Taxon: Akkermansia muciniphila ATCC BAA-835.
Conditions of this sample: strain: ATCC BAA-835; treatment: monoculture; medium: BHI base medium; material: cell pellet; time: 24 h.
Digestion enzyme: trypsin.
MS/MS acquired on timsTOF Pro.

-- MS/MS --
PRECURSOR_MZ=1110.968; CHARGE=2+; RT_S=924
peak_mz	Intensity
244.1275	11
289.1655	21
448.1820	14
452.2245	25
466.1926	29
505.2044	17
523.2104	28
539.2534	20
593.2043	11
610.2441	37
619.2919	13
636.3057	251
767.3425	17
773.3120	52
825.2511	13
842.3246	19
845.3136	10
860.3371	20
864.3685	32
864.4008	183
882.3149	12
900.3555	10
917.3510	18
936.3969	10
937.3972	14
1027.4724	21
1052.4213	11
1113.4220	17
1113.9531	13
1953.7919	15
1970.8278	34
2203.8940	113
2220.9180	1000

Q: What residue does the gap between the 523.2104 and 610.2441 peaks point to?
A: The two peaks differ by 87.0337; this matches serine (S), residue mass 87.0320.

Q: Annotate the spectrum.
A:
prec	2220.9180
y5	636.3057
y7	864.4008
b7	773.3120
b6	610.2441
y17	1970.8278
b4	466.1926
b5	523.2104
y3	452.2245
y8	1027.4724
y2	289.1655
b8	860.3371
y4	539.2534
b8-H2O	842.3246
b9	917.3510
y6	767.3425
b5-H2O	505.2044
y17-NH3	1953.7919
b4-H2O	448.1820
y5-NH3	619.2919

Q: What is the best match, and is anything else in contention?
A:
1. SYTNGSYSGYNYPMPSYNR - 99%